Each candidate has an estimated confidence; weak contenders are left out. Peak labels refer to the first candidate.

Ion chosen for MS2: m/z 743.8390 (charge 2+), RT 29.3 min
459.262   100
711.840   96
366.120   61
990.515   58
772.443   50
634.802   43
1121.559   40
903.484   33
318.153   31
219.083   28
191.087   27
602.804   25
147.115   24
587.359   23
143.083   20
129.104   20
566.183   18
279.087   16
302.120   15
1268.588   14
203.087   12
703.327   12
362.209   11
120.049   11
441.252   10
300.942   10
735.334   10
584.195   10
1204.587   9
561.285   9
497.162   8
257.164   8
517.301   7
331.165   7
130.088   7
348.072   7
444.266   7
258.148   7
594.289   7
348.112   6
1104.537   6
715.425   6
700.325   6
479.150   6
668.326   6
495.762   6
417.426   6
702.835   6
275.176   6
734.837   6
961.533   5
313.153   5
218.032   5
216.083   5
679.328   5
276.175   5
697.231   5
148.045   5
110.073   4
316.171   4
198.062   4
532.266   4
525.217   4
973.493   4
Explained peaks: 129.10 is y(1)-H2O+; 130.09 is y(1)-NH3+; 147.12 is y(1)+; 191.09 is a(2)+; 219.08 is b(2)+; 257.16 is y(2)-H2O+; 258.15 is y(2)-NH3+; 275.18 is y(2)+; 279.09 is int MM(ox); 302.12 is b(3)-CH4SO+; 313.15 is int PSQ; 348.11 is b(3)-H2O+; 362.21 is y(3)+; 366.12 is b(3)+; 441.25 is y(4)-H2O+; 459.26 is y(4)+; 479.15 is b(4)-H2O+; 495.76 is y(9)++; 497.16 is b(4)+; 561.29 is y(10)++; 566.18 is b(5)-H2O+; 584.20 is b(5)+; 587.36 is y(5)+; 602.80 is y(11)-CH4SO++; 634.80 is y(11)++; 668.33 is y(12)-CH4SO++; 697.23 is b(6)-H2O+; 700.33 is y(12)++; 711.84 is p-CH4SO++; 715.43 is y(6)+; 734.84 is p-H2O++; 735.33 is p-H2O++ isotope; 772.44 is y(7)+; 903.48 is y(8)+; 973.49 is y(9)-NH3+; 990.52 is y(9)+; 1104.54 is y(10)-NH3+; 1121.56 is y(10)+; 1268.59 is y(11)+
Candidate: SMM(ox)MSMGQKPSQK - 0.99
Modifications: oxidation on M3 | Molecular formula: C58H103N17O20S4 | Calculated monoisotopic mass: 1485.6448 Da | Mass error: +12.5 ppm | Explained intensity: 81% | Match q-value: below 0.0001 | Order taken from the database: none

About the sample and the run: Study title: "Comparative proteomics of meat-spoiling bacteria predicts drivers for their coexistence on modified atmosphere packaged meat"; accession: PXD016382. The sample: material: bacterial cells; medium: meat simulation medium; time: exponential growth phase. The digestion used trypsin. Fragmentation: HCD; instrument: Q Exactive HF-X.